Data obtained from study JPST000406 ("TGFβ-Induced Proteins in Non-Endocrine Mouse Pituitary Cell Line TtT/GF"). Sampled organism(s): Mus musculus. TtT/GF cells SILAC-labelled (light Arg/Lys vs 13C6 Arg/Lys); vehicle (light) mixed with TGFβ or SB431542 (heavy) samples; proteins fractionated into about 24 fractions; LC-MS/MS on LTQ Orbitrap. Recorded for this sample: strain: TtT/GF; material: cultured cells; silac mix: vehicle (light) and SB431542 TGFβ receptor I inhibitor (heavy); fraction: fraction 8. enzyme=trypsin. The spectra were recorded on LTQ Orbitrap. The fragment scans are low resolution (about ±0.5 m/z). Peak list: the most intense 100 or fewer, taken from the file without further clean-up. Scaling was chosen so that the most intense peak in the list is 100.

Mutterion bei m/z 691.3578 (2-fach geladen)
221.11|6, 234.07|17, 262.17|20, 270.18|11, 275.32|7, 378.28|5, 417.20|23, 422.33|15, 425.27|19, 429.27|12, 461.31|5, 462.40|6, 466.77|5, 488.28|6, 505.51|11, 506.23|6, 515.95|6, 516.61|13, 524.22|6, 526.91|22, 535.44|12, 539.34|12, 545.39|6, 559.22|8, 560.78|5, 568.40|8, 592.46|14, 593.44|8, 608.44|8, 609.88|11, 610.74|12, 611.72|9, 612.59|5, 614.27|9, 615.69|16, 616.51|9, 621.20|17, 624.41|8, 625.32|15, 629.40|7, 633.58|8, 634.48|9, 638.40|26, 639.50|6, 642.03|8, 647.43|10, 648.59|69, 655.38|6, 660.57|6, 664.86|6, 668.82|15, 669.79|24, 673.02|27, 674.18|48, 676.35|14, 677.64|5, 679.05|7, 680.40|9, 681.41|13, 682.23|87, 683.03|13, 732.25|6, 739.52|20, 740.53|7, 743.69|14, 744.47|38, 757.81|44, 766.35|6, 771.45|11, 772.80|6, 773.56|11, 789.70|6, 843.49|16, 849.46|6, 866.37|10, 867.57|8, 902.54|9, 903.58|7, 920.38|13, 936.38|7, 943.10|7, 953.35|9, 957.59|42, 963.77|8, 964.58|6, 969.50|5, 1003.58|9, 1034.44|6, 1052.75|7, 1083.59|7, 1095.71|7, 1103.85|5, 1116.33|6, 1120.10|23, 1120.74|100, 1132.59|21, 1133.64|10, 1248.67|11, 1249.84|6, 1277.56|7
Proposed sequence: NFYNVDISYLK(+6.02) (firm)
PTMs: a heavy SILAC label on K11
Elemental formula: C59[13C]6H94N14O19
Calculated mass: 1380.7021 Da
Mass error: -0.8 ppm
Explained intensity: 32%
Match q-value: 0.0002
Source protein: Cathepsin B (Ctsb, P10605)
Protein's organism: Mus musculus
Order not fixed by the main ion series: Y9-K11
Peak assignments: 1120.74: y9, 682.23: p-H2O^2, 957.59: y8, 744.47: y6, 638.40: b5, 262.17: b2, 425.27: b3, 843.49: y7, 422.33: y7^2, 539.34: b4, 429.27: y3, 866.37: b7, 634.48: y10^2, 953.35: b8, 936.38: b8-NH3, 629.40: y5, 849.46: b7-NH3, 639.50: b5 M+1